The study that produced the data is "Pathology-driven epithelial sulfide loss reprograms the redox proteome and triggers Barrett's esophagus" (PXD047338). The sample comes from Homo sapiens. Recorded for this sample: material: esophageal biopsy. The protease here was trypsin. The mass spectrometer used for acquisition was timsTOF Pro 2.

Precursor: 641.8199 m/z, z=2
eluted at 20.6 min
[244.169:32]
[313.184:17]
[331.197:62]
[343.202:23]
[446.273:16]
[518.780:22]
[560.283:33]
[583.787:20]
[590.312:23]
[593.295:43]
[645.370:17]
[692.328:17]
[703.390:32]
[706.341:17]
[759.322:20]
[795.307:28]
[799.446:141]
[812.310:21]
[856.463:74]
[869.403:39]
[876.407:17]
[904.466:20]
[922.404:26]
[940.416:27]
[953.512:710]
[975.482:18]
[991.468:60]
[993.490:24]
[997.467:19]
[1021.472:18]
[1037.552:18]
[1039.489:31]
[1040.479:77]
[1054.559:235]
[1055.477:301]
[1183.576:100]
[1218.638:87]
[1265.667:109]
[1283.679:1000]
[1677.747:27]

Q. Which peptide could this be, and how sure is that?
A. VKGEYDM[Oxidation]TVPK - 99%

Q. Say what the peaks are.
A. y2 (244.169), b5-17 (560.283), y10-17(2+) (583.787), b6 (692.328), y6 (706.341), y7 (869.403), b8-18 (922.404), b8 (940.416), b9-64 (975.482), b9-18 (1021.472), b9 (1039.489), y9 (1055.477), y10 (1183.576)